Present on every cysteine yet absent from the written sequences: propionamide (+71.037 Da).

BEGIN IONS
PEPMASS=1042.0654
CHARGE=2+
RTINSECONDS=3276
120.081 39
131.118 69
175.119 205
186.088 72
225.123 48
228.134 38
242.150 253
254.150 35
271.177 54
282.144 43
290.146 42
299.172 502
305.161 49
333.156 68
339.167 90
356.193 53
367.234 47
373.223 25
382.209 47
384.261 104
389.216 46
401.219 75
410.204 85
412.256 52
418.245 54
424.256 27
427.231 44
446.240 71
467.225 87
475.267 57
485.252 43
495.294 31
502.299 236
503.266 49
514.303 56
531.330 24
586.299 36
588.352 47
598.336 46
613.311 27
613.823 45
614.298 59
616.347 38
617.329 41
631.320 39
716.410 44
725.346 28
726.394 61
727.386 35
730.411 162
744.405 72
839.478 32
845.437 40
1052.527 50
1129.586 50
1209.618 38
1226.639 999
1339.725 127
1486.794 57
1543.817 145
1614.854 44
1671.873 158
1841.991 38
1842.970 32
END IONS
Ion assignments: y1 +R 175.119 | y2 +D 290.146 | y3 +V 389.216 | y4 +L 502.299 | y5 +D 617.329 | y6 +L 730.411 | y7 +D 845.437 | y10 +GNL 1129.586 | y11 +P 1226.639 | y11²⁺ 613.823 | y12 +I 1339.725 | y13 +F 1486.794 | y14 +G 1543.817 | y15 +A 1614.854 | y16 +G 1671.873 | y18 +GI 1841.991 | b2 +IQ 242.150 | b3 +G 299.172 | b4 +I 412.256 | b8 744.405 | y11-NH3 1209.618 | b2-NH3 225.123 | b3-NH3 282.144 | b8-H2O 726.394 | b8-NH3 727.386 | b9-H2O 839.478 | a3 271.177 | a4 384.261 | a8 716.410 | internal-QG 186.088 | internal-NL 228.134 | internal-GAGF 333.156 | internal-QGIG 356.193 | internal-IPGN 382.209 | imm(F) 120.081
Best match: IQGIGAGFIPGNLDLDLVDR (high, 99%)
Chemical formula: C93H151N25O29; Precursor mass error: +2.5 ppm; Explained intensity: 74%; Precursor neutral mass: 2082.116 Da

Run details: Protease used: trypsin. Spectrometer: Q Exactive.